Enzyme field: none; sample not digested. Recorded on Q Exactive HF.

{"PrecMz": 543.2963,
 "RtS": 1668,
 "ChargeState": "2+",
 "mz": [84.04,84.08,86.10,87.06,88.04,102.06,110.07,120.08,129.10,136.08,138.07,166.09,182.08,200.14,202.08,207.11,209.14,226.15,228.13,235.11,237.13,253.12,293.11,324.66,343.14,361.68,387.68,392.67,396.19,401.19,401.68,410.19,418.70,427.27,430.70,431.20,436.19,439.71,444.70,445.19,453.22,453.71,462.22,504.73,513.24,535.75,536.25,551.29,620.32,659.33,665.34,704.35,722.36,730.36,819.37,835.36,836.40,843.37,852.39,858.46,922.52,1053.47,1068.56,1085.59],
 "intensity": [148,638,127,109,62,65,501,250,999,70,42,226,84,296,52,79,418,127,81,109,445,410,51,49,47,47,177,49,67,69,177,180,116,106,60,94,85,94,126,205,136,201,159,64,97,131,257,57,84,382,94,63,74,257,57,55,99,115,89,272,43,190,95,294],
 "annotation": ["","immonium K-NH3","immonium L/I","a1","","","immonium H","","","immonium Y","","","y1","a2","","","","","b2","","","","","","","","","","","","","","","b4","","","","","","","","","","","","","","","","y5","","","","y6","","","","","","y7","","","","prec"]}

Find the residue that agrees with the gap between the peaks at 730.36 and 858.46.
The distance between the peaks is 128.10, which fits the residue mass of lysine (K), 128.09.

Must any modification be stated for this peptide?
None.

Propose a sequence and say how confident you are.
NLKAPSRHY (prob. 95%)

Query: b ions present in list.
b2 and b4.

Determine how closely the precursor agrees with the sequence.
By calculation the m/z is 543.2962, which means an error of +0.2 ppm.

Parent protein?
Intraflagellar transport protein 57 homolog (IFT57, Q9NWB7, Homo sapiens), residues 65 to 73.

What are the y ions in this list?
y1, y5, y6 and y7.